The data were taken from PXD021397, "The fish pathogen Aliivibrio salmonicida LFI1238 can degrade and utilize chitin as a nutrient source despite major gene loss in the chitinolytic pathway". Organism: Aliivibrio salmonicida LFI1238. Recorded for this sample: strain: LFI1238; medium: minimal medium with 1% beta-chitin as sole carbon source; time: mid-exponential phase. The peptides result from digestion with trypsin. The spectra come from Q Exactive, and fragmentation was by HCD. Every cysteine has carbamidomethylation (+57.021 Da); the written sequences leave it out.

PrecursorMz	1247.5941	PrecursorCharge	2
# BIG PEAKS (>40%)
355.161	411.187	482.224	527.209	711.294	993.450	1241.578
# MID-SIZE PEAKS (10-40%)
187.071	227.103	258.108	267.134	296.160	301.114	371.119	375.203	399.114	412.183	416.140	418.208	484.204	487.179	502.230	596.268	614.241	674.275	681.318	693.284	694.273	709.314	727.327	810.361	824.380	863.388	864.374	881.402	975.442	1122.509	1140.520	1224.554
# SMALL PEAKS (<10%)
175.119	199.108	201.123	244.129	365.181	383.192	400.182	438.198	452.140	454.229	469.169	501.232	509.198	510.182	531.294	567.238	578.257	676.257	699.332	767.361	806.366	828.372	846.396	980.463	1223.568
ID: (pyro)-QLADANDLGVNFIFPEQGDSLTF
Chance of being right: 0.99
Could also be: none close
Formula: C113H164N26O38
Monoisotopic mass: 2493.1700 Da
Share of listed intensity explained: 83%
Source protein: 3',5'-cyclic-nucleotide phosphodiesterase (VSAL_I1607, B6ELX2)
Location: 308-330
Protein's organism: Aliivibrio salmonicida
Observed mass: 2493.174 Da
Order not fixed by the main ion series: Q1-A3, N11-F12, P15-E16, Q17-L21, T22-F23
Annotation: 267.134 y2, 767.361 y7, 993.450 y9, 1140.520 y10, 296.160 b3, 411.187 b4, 482.224 b5, 596.268 b6, 711.294 b7, 824.380 b8, 881.402 b9, 980.463 b10, 1241.578 b12, 975.442 y9-H2O, 1122.509 y10-H2O, 578.257 b6-H2O, 693.284 b7-H2O, 694.273 b7-NH3, 806.366 b8-H2O, 863.388 b9-H2O, 864.374 b9-NH3, 1223.568 b12-H2O, 1224.554 b12-NH3, 383.192 a4, 454.229 a5, 187.071 int(AD), 199.108 int(PE-CO), 201.123 int(SL), 227.103 int(PE), 258.108 int(EQ), 301.114 int(DAN), 355.161 int(PEQ), 375.203 int(NFI), 400.182 int(NDLG), 412.183 int(PEQG), 416.140 int(DAND), 418.208 int(GVNF), 502.230 int(FPEQ), 527.209 int(PEQGD), 614.241 int(PEQGDS)